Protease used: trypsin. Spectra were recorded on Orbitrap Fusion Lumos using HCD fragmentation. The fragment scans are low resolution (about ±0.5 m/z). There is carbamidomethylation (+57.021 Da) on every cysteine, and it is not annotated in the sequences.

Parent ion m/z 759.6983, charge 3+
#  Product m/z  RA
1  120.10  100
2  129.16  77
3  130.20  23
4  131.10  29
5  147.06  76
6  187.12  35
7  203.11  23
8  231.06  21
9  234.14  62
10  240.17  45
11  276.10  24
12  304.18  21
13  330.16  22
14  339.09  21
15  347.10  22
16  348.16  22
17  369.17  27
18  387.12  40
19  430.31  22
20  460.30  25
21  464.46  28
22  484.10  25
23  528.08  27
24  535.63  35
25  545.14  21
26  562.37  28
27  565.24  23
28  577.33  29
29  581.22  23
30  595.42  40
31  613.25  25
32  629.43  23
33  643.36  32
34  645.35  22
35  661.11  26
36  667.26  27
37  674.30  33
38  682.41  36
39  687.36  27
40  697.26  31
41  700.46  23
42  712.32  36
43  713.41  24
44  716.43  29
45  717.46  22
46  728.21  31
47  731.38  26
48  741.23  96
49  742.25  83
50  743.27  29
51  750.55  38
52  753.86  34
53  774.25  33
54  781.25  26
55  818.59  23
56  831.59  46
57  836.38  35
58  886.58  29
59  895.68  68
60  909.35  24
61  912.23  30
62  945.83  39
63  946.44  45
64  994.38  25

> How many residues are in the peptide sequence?
Peptide length = 18 residues.

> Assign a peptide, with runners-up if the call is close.
(pyro)-QKFTQDDYDRFENFLISK 99%

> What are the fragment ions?
imm. F 120.10
y1-H2O 129.16
y1 147.06
y2 234.14
b2 240.17
y5++ 304.18
y3-NH3 330.16
y3 347.10
b3-H2O 369.17
b3 387.12
y4 460.30
y9++ 577.33
y11++ 716.43
b6 731.38
precursor-H2O+++ 753.86
y12++ 774.25
y13++ 831.59
y14-H2O++ 886.58
y14++ 895.68
b14++ 909.35
y15++ 946.44

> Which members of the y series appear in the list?
y1, y2, y3, y4, y5, y9, y11, y12, y13, y14 and y15.

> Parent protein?
NACHT, LRR and PYD domains-containing protein 4C (Nlrp4c, Q3TKR3), residues 124 to 141.

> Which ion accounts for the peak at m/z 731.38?
The peak at m/z 731.38 comes from b6, that is, the first 6 residues (QKFTQD), charge 1+.